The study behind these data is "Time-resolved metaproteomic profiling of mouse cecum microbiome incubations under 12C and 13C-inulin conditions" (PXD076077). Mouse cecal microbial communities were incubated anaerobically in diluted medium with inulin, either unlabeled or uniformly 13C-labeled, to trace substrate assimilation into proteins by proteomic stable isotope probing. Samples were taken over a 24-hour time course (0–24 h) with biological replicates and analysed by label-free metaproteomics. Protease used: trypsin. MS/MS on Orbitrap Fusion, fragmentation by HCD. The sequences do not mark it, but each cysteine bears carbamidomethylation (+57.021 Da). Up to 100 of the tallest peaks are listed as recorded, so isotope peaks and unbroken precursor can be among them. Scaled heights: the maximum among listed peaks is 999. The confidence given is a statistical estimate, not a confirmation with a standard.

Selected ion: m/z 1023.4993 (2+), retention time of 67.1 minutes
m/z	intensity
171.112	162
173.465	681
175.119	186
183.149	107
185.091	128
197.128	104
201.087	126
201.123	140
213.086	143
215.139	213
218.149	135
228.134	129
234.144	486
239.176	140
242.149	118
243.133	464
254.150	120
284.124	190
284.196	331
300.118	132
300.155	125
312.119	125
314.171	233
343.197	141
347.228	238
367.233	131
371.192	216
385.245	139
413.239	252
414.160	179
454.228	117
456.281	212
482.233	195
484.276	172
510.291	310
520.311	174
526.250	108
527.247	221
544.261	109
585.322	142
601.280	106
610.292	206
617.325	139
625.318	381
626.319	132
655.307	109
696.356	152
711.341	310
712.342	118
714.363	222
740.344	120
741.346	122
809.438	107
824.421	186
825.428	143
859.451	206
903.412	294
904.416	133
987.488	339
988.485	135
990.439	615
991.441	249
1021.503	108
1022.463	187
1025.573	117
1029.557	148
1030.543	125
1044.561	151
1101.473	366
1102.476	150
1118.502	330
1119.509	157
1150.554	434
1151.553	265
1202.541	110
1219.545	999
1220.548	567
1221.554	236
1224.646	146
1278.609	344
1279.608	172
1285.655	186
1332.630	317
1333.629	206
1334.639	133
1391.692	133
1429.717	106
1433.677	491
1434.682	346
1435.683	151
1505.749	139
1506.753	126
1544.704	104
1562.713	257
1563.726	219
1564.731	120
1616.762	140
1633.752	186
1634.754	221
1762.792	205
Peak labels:
175.119 y1
482.233 y4
610.292 y5
711.341 y6
824.421 y7
987.488 y8
1150.554 y9
1278.609 y10
1391.692 y11
696.356 y11++
1505.749 y12
242.149 b3
655.307 b7
712.342 y6 isotope
825.428 y7 isotope
988.485 y8 isotope
1151.553 y9 isotope
1279.608 y10 isotope
1506.753 y12 isotope
Candidate peptides:
1) AGLPSDNLQYYLTQGYSR (0.99)
Modified residues: none
Monoisotopic mass: 2044.9854 Da
Precursor error: -0.7 ppm
Backbone bonds with an ion: 11 of 17
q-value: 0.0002
Observed mass: 2044.984 Da
Residues whose order the peaks leave open: A1-L3, P4-D6, G15-S17